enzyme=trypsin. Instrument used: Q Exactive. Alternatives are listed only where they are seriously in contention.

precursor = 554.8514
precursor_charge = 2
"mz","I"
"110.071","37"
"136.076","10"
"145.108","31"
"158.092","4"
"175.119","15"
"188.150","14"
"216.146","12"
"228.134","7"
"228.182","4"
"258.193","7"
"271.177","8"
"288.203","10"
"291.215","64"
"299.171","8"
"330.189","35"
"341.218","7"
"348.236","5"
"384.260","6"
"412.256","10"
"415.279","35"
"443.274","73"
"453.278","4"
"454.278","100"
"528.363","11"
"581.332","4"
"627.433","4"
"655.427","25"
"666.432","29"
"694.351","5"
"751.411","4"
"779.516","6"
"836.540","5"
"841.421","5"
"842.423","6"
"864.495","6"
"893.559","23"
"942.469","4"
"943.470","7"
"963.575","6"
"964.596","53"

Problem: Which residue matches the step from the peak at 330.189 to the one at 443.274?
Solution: Measured gap 113.085 versus residue mass 113.084: a match to leucine or isoleucine (L/I).

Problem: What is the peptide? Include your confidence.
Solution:
- [iTRAQ4plex]-AGGLLVYK[iTRAQ4plex], confident, 99%

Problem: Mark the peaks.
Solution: y2 454.278, b4 443.274, y1 291.215, b3 330.189, a4 415.279, intact tag 145.108, y4 666.432, b6 655.427, y7 893.559, a1 188.150, b1 216.146, immonium Y 136.076, int(GGL) 228.134, int(GGLL) 341.218, y5 779.516, y6 836.540, a6 627.433

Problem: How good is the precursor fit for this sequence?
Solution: The m/z calculates to 554.8521, so the error is -1.2 ppm.

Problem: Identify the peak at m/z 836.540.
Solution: m/z 836.540 corresponds to y6, i.e. the last 6 residues (GLLVYK), charge 1+.

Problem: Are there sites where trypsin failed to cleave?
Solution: Zero.